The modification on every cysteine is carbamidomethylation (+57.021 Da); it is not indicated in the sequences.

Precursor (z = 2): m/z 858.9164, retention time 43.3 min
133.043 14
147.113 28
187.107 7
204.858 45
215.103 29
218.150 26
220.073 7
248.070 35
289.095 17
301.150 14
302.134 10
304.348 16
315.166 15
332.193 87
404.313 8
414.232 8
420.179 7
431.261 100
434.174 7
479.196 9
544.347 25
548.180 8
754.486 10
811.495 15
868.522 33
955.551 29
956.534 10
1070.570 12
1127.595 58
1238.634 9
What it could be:
#1 VDSCQGDSGGPLIVNAK (0.99)
PTMs: only the fixed ones
Calculated mass: 1715.8148 Da
Intensity explained: 82%
Backbone bonds with an ion: 13 of 16
Precursor neutral mass: 1715.818 Da
Peaks accounted for: 133.043: imm C(cam); 147.113: y1; 187.107: a2; 215.103: b2; 218.150: y2; 220.073: internal-SC-CO; 248.070: internal-SC; 289.095: internal-CQ; 302.134: b3; 315.166: y3-NH3; 332.193: y3; 414.232: y4-NH3; 431.261: y4; 544.347: y5; 754.486: y7; 811.495: y8; 868.522: y9; 955.551: y10; 1070.570: y11; 1127.595: y12; 1238.634: y13-NH3

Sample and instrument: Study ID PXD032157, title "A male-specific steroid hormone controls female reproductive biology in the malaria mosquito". This sample is of Anopheles gambiae str. PEST origin. Digested with trypsin. Acquired on Q Exactive HF with HCD.